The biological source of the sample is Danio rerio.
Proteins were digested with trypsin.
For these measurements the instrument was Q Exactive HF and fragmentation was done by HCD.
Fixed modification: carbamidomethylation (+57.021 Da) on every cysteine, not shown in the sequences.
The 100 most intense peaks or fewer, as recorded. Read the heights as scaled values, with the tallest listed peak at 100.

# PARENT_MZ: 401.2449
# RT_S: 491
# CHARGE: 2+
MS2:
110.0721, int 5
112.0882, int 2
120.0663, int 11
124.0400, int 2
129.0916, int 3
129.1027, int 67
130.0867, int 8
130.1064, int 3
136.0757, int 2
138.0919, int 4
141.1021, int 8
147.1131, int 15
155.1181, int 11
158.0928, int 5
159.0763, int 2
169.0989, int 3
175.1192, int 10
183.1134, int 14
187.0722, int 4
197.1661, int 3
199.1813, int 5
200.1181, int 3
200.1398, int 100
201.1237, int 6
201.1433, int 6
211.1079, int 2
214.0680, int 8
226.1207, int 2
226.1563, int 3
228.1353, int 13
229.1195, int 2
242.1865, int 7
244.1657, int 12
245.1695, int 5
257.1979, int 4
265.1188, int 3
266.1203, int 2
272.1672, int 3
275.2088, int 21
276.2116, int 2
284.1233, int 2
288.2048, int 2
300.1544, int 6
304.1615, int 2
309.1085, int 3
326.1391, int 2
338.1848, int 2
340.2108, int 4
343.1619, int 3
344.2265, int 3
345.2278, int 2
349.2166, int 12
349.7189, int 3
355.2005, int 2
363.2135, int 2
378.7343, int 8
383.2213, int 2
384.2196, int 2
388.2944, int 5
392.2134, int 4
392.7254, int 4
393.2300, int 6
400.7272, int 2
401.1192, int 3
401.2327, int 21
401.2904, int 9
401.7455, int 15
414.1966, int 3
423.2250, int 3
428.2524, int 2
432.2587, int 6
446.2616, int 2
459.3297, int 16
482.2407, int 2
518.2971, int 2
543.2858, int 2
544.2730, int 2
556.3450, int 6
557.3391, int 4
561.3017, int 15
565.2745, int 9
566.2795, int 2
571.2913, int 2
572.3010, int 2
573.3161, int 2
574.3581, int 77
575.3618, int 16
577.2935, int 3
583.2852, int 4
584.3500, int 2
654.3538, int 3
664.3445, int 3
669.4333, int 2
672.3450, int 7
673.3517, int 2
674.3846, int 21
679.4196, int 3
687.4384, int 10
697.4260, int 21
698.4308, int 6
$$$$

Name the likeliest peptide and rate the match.
NIDAIKK
Posterior probability: 99%

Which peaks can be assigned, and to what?
147.1131 [y1]; 275.2088 [y2]; 388.2944 [y3]; 459.3297 [y4]; 574.3581 [y5]; 687.4384 [y6]; 344.2265 [y6^2+]; 228.1353 [b2]; 343.1619 [b3]; 414.1966 [b4]; 129.1027 [y1-18]; 130.0867 [y1-17]; 257.1979 [y2-18]; 556.3450 [y5-18]; 669.4333 [y6-18]; 211.1079 [b2-17]; 326.1391 [b3-17]; 200.1398 [a2]; 159.0763 [int. DA-28]; 187.0722 [int. DA]; 201.1237 [int. ID-28]; 229.1195 [int. ID]; 242.1865 [int. IK]; 300.1544 [int. IDA]; 428.2524 [int. DAIK]; 130.1064 [y1-18 isotope]; 201.1433 [a2 isotope]; 276.2116 [y2 isotope]; 575.3618 [y5 isotope]

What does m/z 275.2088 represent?
The peak at m/z 275.2088 is assigned to y2, which represents the last 2 residues (KK), charge 1+.

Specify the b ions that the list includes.
b2, b3 and b4.

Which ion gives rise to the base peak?
It is a2 at m/z 200.1398: the first 2 residues (NI), charge 1+, minus CO.

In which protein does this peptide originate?
Uncharacterized protein LOC564884 (si:ch211-271e10.3, A2BHM3), residues 107 to 113.